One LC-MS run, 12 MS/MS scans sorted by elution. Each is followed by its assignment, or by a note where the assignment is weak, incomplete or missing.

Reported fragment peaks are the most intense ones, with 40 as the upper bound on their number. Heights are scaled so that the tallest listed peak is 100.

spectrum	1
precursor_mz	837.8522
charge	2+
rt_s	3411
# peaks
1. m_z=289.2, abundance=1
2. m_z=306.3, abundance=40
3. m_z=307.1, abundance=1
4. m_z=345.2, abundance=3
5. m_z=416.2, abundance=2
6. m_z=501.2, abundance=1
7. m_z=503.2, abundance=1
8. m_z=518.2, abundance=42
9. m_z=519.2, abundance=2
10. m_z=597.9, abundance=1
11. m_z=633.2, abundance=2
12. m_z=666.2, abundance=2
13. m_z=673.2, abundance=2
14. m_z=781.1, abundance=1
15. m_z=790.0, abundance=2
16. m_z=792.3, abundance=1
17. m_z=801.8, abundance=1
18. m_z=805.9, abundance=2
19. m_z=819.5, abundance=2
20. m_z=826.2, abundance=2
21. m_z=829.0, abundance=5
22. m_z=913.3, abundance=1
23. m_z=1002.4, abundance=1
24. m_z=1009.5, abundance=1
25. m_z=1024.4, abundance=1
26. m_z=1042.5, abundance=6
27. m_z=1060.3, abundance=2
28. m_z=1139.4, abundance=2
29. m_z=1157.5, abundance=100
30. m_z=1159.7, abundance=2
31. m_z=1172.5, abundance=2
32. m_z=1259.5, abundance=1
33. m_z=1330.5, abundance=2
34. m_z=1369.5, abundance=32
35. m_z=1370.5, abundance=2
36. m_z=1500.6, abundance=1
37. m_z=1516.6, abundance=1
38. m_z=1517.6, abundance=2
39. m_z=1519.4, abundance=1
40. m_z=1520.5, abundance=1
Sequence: (tmt)-DASYC(cam)SQ(deam)DPDMR
Probability: 0.99
Assigned peaks:
m/z 306.3: y2
m/z 345.2: b1
m/z 416.2: b2
m/z 518.2: y4
m/z 519.2: y4 isotope
m/z 633.2: y5
m/z 829.0: prec-H2O 2+
m/z 1024.4: b7-H2O
m/z 1042.5: b7
m/z 1139.4: b8-H2O
m/z 1157.5: b8
m/z 1172.5: y9
m/z 1330.5: y11
m/z 1369.5: b10
m/z 1370.5: b10 isotope
m/z 1500.6: b11

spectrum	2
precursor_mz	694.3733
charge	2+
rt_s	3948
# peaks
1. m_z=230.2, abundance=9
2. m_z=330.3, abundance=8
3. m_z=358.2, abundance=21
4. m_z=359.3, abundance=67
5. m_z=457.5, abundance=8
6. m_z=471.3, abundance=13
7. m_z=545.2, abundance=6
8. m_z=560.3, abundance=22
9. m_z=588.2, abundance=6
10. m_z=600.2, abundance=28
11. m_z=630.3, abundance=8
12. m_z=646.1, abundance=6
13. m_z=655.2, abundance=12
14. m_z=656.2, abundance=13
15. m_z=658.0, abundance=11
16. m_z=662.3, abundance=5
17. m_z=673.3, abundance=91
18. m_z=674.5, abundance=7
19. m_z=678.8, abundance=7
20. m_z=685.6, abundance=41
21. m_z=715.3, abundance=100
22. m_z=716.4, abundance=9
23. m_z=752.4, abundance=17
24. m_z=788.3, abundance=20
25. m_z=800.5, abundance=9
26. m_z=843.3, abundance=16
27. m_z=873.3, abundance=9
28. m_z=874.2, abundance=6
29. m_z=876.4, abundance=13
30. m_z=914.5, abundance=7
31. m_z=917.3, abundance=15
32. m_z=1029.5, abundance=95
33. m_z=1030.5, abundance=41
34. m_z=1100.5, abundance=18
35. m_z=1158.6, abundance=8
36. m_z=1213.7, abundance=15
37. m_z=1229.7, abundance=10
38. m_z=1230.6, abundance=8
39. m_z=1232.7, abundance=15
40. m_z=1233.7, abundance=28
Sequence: (tmt)-QIQ(deam)DQADALR
Probability: 0.99
Assigned peaks:
m/z 330.3: a1
m/z 358.2: b1
m/z 359.3: y3
m/z 471.3: b2
m/z 545.2: y5
m/z 600.2: b3
m/z 655.2: y6-H2O
m/z 673.3: y6
m/z 685.6: prec-H2O 2+
m/z 715.3: b4
m/z 716.4: b4 isotope
m/z 788.3: y7
m/z 843.3: b5
m/z 914.5: b6
m/z 917.3: y8
m/z 1029.5: b7
m/z 1100.5: b8
m/z 1213.7: b9

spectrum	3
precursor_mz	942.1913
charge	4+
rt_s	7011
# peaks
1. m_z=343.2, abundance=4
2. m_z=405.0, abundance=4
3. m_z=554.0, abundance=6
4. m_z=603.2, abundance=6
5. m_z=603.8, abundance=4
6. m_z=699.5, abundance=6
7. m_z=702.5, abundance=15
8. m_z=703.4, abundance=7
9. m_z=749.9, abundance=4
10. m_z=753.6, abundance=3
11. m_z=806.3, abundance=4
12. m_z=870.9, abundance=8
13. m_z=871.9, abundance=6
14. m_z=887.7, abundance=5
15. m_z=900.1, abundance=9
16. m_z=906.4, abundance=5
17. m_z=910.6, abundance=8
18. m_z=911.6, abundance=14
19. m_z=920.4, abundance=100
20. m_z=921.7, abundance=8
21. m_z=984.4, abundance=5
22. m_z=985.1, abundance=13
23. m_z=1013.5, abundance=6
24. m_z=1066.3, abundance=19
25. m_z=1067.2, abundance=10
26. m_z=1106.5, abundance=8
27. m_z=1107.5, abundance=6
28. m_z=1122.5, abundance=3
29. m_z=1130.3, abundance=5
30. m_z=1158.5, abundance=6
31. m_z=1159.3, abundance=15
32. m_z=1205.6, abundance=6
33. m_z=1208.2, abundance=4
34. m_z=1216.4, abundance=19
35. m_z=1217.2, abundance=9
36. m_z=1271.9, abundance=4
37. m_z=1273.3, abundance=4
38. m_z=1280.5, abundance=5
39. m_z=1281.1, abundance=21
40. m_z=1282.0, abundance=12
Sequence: (tmt)-LPYVC(cam)EDVEDGQYNIEITC(cam)DGSEPHQQALR via the M+1 peak
Probability: 0.95
Assigned peaks:
m/z 343.2: b1
m/z 699.5: y12 2+
m/z 702.5: b4
m/z 703.4: b4 isotope
m/z 749.9: y13 2+
m/z 806.3: y14 2+
m/z 870.9: y15 2+
m/z 984.4: y17 2+
m/z 1066.3: y18 2+
m/z 1106.5: b7
m/z 1107.5: b7 isotope
m/z 1122.5: y10
m/z 1130.3: y19 2+
m/z 1158.5: y20 2+
m/z 1205.6: b8
m/z 1216.4: y21 2+
m/z 1280.5: y22 2+

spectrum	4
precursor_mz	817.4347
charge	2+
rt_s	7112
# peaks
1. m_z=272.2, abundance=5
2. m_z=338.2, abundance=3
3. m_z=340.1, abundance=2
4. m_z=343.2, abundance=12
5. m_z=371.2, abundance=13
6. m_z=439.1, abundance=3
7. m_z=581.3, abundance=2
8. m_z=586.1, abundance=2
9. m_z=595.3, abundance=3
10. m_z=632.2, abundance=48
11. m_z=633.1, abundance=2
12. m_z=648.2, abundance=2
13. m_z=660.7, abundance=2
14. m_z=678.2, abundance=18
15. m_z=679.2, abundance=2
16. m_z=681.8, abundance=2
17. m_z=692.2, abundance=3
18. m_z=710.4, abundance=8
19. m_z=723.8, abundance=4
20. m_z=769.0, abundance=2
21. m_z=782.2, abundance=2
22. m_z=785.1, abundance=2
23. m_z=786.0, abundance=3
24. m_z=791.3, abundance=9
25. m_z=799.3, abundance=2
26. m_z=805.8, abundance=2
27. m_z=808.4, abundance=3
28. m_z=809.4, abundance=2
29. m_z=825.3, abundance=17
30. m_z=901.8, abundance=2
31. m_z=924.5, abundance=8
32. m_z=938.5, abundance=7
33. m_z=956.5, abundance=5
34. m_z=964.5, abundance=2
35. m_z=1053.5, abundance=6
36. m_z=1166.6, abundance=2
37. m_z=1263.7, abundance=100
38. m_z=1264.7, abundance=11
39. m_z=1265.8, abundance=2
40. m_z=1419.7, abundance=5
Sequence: TIGVPLEVFPNEYR
Probability: 0.99
Assigned peaks:
m/z 272.2: b3
m/z 338.2: y2
m/z 343.2: a4
m/z 371.2: b4
m/z 632.2: y10 2+
m/z 678.2: y5
m/z 679.2: y5 isotope
m/z 681.8: y11 2+
m/z 710.4: b7
m/z 791.3: b8-H2O
m/z 809.4: b8
m/z 825.3: y6
m/z 924.5: y7
m/z 938.5: b9-H2O
m/z 956.5: b9
m/z 1166.6: y9
m/z 1263.7: y10
m/z 1264.7: y10 isotope
m/z 1419.7: y12

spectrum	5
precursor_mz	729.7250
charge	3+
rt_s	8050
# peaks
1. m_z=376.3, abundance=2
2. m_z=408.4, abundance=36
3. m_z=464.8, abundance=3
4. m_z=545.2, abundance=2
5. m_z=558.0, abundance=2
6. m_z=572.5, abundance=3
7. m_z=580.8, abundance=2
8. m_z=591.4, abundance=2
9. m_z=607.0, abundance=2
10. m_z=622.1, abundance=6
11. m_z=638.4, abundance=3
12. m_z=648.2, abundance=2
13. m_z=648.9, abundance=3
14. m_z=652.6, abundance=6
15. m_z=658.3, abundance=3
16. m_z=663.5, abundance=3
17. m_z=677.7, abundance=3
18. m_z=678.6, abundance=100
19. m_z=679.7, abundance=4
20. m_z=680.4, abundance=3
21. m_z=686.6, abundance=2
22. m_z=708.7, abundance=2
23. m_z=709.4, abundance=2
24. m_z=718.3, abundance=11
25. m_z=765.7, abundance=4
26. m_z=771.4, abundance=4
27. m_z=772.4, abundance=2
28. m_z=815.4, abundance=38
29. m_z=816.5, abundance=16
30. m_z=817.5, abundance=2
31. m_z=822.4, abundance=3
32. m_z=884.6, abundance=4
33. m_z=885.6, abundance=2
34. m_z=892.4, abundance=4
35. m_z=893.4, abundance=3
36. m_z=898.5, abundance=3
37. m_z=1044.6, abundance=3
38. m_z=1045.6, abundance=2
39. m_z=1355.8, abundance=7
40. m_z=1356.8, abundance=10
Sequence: (tmt)-W(kyn)IFPDNHC(cam)IILLAEGR
Probability: 0.40
Assigned peaks:
m/z 545.2: y5
m/z 572.5: b7 2+
m/z 658.3: y6
m/z 680.4: b3
m/z 771.4: y7
m/z 772.4: y7 isotope
m/z 822.4: b11 2+
m/z 892.4: b5
m/z 893.4: b5 isotope
m/z 1044.6: y9
m/z 1045.6: y9 isotope

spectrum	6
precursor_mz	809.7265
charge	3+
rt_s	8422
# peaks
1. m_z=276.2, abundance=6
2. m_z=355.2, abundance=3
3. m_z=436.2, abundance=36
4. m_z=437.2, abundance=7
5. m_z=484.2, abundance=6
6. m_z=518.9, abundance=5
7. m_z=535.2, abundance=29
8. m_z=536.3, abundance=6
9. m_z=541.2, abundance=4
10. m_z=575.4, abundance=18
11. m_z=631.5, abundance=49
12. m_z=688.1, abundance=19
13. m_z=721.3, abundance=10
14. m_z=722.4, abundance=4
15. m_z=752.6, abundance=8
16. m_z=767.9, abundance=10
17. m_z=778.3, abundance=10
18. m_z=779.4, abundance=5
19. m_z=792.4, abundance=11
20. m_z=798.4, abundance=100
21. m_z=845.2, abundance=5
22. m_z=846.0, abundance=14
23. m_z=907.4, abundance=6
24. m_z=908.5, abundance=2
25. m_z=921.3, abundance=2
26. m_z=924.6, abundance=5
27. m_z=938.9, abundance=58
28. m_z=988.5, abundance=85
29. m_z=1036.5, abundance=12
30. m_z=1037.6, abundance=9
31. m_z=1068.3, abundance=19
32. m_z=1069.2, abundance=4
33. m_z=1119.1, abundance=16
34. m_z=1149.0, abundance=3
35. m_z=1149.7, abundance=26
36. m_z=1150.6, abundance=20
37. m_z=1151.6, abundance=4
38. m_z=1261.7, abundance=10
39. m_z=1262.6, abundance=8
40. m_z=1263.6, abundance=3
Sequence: (tmt)-M(ox)GQFDIDLPGAEEGWVC(cam)TR via the M+1 peak
Probability: 0.90
Assigned peaks:
m/z 276.2: y2
m/z 355.2: b4 2+
m/z 436.2: y3
m/z 437.2: y3 isotope
m/z 518.9: y8 2+
m/z 535.2: y4
m/z 536.3: y4 isotope
m/z 631.5: y11 2+
m/z 688.1: y12 2+
m/z 721.3: y5
m/z 722.4: y5 isotope
m/z 778.3: y6
m/z 779.4: y6 isotope
m/z 907.4: y7
m/z 908.5: y7 isotope
m/z 1036.5: y8
m/z 1037.6: y8 isotope
m/z 1261.7: y11

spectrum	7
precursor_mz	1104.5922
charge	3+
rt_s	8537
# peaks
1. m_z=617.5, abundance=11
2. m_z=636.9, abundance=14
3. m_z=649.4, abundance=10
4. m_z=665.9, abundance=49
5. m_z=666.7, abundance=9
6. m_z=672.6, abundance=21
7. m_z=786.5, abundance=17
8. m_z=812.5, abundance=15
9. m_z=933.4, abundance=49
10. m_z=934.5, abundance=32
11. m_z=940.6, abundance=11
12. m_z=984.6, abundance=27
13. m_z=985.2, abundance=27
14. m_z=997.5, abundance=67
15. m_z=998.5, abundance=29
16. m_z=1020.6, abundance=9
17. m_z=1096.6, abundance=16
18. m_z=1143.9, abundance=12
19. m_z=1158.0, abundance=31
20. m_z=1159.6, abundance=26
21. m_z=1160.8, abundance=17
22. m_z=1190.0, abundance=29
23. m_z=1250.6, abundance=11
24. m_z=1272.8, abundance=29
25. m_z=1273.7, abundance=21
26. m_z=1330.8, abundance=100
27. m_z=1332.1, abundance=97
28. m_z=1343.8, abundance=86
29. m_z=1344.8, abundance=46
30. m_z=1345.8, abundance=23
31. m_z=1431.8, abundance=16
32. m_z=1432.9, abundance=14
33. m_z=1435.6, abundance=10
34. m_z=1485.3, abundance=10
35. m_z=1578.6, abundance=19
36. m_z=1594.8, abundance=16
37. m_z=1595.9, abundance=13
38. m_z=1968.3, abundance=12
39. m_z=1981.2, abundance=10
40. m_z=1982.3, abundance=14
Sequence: (tmt)-LVTENFPEIAPYIYTPHVGQYC(cam)LK(tmt) via the M+1 peak
Probability: 0.98
Assigned peaks:
m/z 617.5: y8 2+
m/z 636.9: b9 2+
m/z 649.4: y3
m/z 665.9: y9 2+
m/z 672.6: b10 2+ or b4
m/z 786.5: b5
m/z 812.5: y4
m/z 933.4: b6
m/z 934.5: b6 isotope
m/z 940.6: y5 or b14 2+
m/z 984.6: y14 2+
m/z 997.5: y6
m/z 998.5: y6 isotope
m/z 1096.6: y7
m/z 1158.0: b18 2+
m/z 1159.6: b8
m/z 1160.8: b8 isotope
m/z 1190.0: y18 2+
m/z 1250.6: b20 2+
m/z 1272.8: b9
m/z 1273.7: b9 isotope
m/z 1330.8: y9
m/z 1332.1: b21 2+
m/z 1343.8: b10
m/z 1344.8: b10 isotope
m/z 1431.8: y10
m/z 1432.9: y10 isotope
m/z 1435.6: y22 2+
m/z 1594.8: y11
m/z 1595.9: y11 isotope

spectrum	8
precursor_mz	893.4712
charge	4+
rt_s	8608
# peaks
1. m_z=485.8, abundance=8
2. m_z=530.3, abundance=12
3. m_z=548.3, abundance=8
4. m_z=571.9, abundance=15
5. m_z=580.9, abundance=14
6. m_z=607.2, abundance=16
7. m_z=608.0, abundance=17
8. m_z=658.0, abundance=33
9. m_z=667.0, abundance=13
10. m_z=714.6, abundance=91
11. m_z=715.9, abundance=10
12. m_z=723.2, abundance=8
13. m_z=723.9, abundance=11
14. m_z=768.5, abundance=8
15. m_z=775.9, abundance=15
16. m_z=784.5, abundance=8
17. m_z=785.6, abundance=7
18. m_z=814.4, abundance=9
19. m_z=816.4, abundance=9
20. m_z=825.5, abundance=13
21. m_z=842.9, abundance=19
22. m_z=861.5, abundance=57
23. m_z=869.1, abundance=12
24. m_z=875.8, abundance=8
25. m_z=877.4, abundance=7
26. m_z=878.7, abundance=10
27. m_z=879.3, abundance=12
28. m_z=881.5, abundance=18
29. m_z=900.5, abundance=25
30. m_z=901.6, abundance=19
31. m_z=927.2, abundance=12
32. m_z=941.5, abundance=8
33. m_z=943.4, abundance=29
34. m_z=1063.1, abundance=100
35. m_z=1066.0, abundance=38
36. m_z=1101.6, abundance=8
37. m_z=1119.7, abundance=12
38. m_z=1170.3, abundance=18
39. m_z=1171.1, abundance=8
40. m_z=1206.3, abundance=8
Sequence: (tmt)-YPPSAATAATATLPSALAGPGAGAC(cam)TIPEDLSLAR via the M+2 peak
Probability: 0.60
Assigned peaks:
m/z 814.4: y16 2+
m/z 816.4: b6
m/z 842.9: y17 2+
m/z 878.7: y18 2+
m/z 900.5: y8
m/z 901.6: y8 isotope
m/z 943.4: b18 2+

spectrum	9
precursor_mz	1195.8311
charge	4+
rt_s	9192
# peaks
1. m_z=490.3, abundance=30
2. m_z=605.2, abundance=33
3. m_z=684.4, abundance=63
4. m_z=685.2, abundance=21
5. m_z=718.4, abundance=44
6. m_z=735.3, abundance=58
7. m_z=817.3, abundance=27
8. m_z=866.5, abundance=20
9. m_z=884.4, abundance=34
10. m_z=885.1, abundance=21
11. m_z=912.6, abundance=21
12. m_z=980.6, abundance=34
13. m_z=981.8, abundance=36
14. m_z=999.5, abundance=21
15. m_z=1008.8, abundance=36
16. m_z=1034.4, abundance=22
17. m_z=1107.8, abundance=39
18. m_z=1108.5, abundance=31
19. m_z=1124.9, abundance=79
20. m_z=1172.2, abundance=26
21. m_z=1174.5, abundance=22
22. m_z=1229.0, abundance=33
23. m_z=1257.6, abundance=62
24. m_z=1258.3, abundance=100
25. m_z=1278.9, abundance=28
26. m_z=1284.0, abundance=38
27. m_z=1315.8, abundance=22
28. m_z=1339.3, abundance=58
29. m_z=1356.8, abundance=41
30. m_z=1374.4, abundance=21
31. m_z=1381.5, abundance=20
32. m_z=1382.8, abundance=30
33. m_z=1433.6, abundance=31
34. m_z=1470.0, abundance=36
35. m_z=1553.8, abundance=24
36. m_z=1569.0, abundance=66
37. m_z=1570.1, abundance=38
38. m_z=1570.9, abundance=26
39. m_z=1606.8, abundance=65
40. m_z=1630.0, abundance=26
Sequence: (tmt)-NQLVSLSEQQLVDC(cam)ATSYGNEGC(cam)NGGLM(ox)TEGIQYVIDNK(tmt) via the M+1 peak
Probability: 0.75
Could also be: (tmt)-NQLVSLSEQQLVDC(cam)ATSYGNEGC(cam)N(deam)GGLM(ox)TEGIQYVIDNK(tmt) [0.10]
Deamidation and a 13C precursor both add about 1 Da.
Assigned peaks (top candidate):
m/z 490.3: y2
m/z 605.2: y3
m/z 684.4: b4
m/z 685.2: b4 isotope
m/z 718.4: y4
m/z 817.3: y5
m/z 866.5: b6-H2O
m/z 884.4: b6
m/z 885.1: y13 2+
m/z 980.6: y6
m/z 999.5: y16 2+ or b16-H2O 2+
m/z 1107.8: y18 2+
m/z 1108.5: y7
m/z 1172.2: y19 2+
m/z 1229.0: y20 2+
m/z 1257.6: y21 2+
m/z 1278.9: y9
m/z 1284.0: b21 2+
m/z 1339.3: y22 2+
m/z 1356.8: b10
m/z 1382.8: y23 2+
m/z 1433.6: y24 2+
m/z 1470.0: b11
m/z 1553.8: b27-H2O 2+
m/z 1569.0: b12
m/z 1570.1: b12 isotope

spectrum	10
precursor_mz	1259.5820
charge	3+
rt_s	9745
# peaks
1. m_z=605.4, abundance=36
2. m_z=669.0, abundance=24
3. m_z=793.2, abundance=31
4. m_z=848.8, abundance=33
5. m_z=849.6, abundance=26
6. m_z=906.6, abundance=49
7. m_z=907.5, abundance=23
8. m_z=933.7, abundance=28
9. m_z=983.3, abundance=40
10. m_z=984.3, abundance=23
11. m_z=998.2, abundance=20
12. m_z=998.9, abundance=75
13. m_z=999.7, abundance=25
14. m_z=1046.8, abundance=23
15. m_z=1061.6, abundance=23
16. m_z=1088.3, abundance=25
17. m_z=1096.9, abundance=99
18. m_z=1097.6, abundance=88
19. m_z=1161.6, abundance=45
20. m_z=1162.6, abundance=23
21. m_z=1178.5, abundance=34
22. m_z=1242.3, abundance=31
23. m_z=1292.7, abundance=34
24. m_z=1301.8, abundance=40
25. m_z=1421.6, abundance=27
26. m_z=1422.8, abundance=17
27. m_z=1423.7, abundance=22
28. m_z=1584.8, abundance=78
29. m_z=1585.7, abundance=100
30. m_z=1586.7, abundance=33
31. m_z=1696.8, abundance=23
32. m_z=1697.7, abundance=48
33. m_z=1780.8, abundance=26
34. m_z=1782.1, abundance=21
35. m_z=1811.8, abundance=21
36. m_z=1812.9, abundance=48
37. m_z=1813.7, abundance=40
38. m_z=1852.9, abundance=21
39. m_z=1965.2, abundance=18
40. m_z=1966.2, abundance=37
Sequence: (tmt)-EFVEAQGANMDYPVAIDPSGYMN(deam)TNYFQAFR via the M+1 peak
Probability: 0.35
Could also be: (tmt)-EFVEAQGANMDYPVAIDPSGYMNTN(deam)YFQAFR via the M+1 peak [0.20]; (tmt)-EFVEAQGANMDYPVAIDPSGYMNTNYFQ(deam)AFR via the M+1 peak [0.10]
Assigned peaks (top candidate):
m/z 605.4: b3
m/z 848.8: y14 2+
m/z 906.6: y15 2+
m/z 933.7: b6
m/z 983.3: b16 2+
m/z 998.9: y17 2+
m/z 1046.8: y8
m/z 1061.6: b8
m/z 1096.9: y19 2+
m/z 1161.6: y9
m/z 1162.6: y9 isotope
m/z 1178.5: y20 2+
m/z 1242.3: b21 2+
m/z 1292.7: y10
m/z 1421.6: b11
m/z 1584.8: b12
m/z 1696.8: y14
m/z 1780.8: b14
m/z 1811.8: y15
m/z 1965.2: b16

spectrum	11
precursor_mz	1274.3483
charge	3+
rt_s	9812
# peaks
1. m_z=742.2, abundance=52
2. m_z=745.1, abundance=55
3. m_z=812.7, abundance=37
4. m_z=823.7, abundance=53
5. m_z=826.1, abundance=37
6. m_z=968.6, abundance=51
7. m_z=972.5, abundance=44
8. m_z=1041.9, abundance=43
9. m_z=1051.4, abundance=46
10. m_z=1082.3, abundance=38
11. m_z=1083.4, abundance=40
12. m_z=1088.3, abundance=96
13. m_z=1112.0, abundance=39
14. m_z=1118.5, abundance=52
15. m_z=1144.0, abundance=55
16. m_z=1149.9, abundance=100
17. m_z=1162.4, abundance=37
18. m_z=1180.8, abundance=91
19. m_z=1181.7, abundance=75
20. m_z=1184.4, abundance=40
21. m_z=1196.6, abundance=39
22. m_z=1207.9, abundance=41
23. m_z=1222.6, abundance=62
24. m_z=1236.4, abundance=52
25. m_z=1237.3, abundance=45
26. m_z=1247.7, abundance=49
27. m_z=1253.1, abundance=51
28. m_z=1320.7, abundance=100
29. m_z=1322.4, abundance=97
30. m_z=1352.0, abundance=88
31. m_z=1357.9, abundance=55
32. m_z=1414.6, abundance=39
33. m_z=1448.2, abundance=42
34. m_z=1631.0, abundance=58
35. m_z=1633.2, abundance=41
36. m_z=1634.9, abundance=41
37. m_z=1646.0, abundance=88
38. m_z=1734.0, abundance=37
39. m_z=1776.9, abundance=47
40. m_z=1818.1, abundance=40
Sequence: no reliable match

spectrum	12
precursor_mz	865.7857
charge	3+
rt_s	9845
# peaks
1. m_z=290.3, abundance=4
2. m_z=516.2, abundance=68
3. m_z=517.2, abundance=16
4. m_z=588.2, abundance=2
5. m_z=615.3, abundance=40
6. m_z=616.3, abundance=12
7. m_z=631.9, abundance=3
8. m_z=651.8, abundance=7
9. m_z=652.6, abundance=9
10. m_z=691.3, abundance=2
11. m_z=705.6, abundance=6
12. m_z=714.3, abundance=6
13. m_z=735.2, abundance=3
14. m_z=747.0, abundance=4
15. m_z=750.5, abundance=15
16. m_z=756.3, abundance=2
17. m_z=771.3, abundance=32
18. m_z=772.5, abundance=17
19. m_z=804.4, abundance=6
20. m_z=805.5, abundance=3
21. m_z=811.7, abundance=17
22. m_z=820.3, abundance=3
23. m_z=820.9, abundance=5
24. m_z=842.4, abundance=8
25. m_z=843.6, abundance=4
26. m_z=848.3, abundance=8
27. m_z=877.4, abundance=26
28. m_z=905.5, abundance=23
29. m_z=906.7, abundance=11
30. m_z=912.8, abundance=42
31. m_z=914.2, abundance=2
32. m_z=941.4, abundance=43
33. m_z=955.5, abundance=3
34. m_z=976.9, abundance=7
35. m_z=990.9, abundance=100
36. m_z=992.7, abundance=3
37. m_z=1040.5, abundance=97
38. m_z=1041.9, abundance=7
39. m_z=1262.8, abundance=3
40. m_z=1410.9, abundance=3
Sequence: (tmt)-LYGGALTPEMFTELAGVVPEDR via the M+1 peak
Probability: 0.99
Assigned peaks:
m/z 290.3: y2
m/z 516.2: y4
m/z 517.2: y4 isotope
m/z 615.3: y5
m/z 616.3: y5 isotope
m/z 691.3: b5
m/z 705.6: b11 2+
m/z 714.3: y6
m/z 747.0: b12-H2O 2+
m/z 771.3: y7
m/z 772.5: y7 isotope
m/z 804.4: b6
m/z 805.5: b6 isotope
m/z 811.7: b13-H2O 2+
m/z 820.9: b13 2+
m/z 842.4: y8
m/z 843.6: y8 isotope
m/z 877.4: b14 2+
m/z 905.5: b7
m/z 906.7: b7 isotope
m/z 912.8: b15 2+
m/z 941.4: b16 2+
m/z 955.5: y9
m/z 990.9: b17 2+
m/z 1040.5: b18 2+

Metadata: The sample originates from Paratrimastix pyriformis. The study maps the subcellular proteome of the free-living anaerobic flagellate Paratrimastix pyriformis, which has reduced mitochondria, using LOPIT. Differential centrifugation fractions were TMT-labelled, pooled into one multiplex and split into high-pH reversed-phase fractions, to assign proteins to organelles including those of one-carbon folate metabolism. Sample details: material: cells; tmt channels: differential centrifugation subcellular fractions (LOPIT). Digestion protease: trypsin. How were the spectra acquired? On Orbitrap Fusion, using CID. Fragment masses are of low resolution, good to about 0.5 m/z.